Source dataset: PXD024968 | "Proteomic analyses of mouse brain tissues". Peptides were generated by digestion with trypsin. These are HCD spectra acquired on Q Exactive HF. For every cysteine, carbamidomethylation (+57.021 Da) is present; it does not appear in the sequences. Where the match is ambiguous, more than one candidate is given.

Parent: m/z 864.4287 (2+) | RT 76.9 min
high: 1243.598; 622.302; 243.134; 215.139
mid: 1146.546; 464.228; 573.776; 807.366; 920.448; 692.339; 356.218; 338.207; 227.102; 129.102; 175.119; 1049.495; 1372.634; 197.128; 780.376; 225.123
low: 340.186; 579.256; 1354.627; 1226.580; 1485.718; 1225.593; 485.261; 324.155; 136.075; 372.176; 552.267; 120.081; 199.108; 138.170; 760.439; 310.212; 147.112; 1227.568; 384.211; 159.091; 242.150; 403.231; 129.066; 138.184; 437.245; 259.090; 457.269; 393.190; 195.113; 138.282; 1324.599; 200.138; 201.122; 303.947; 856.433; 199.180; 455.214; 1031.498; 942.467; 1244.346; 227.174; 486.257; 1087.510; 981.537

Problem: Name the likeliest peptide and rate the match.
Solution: EILEPPEIDLDASMR (very high)

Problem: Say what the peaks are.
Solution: 1243.598 = y11; 622.302 = y11++; 243.134 = b2; 215.139 = a2; 1146.546 = y10; 464.228 = y4; 573.776 = y10++; 807.366 = y7; 920.448 = y8; 692.339 = y6; 356.218 = b3; 338.207 = b3-H2O; 227.102 = internal EP; 175.119 = y1; 1049.495 = y9; 1372.634 = y12; 225.123 = b2-H2O; 340.186 = internal LEP; 579.256 = y5; 1354.627 = y12-H2O; 1226.580 = y11-NH3; 1485.718 = y13; 1225.593 = y11-H2O; 485.261 = b4; 324.155 = internal EPP; 552.267 = internal PPEID; 199.108 = internal EP-CO; 457.269 = a4; 393.190 = y3; 195.113 = internal PP; 199.180 = internal IL-CO; 455.214 = internal PEID; 227.174 = internal IL

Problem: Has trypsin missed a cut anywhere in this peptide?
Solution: Zero.